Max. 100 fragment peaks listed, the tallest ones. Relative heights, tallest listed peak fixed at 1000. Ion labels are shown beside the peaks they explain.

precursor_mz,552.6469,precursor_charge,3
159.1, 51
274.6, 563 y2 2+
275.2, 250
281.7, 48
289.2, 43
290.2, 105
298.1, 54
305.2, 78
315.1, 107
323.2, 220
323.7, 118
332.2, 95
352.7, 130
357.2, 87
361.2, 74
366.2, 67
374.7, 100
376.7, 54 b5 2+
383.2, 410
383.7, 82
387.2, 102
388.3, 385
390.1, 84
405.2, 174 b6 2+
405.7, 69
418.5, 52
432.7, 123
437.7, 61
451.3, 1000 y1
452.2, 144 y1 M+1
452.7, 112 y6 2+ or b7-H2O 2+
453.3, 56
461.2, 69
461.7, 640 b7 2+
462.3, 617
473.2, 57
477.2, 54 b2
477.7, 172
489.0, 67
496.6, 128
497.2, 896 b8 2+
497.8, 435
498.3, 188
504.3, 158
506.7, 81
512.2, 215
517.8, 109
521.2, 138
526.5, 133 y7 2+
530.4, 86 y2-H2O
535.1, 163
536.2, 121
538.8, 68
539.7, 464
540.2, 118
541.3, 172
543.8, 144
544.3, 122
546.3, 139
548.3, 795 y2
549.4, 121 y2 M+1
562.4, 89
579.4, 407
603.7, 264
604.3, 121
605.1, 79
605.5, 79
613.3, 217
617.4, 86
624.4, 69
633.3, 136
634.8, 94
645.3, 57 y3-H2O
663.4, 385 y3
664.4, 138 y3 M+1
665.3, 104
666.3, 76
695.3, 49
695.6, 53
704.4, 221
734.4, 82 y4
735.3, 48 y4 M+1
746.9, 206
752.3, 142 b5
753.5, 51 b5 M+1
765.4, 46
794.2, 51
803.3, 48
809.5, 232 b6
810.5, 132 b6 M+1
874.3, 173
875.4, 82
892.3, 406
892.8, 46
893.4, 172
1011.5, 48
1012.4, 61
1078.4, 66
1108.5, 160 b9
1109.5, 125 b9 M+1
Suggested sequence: (+304.21)-DGGAFGLADPK(+304.21) [0.99]
Modified residues: a TMTpro tag on the N-terminus and a TMTpro tag on K11
Share of listed intensity explained: 37%
Bonds covered: 8 of 10
Protein match: Putative secreted protein (KY5_2393, A0A291Q6R1)
Neutral mass: 1654.919 Da

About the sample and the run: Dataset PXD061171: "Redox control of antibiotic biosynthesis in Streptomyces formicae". The sample was taken from Streptomyces formicae. Conditions of this sample: material: whole-cell biomass; medium: SFM agar; time: 5 days growth. Peptides were generated by digestion with trypsin. Fragment spectra were generated by CID and measured on Orbitrap Eclipse. Fragment m/z values are accurate only to about 0.5.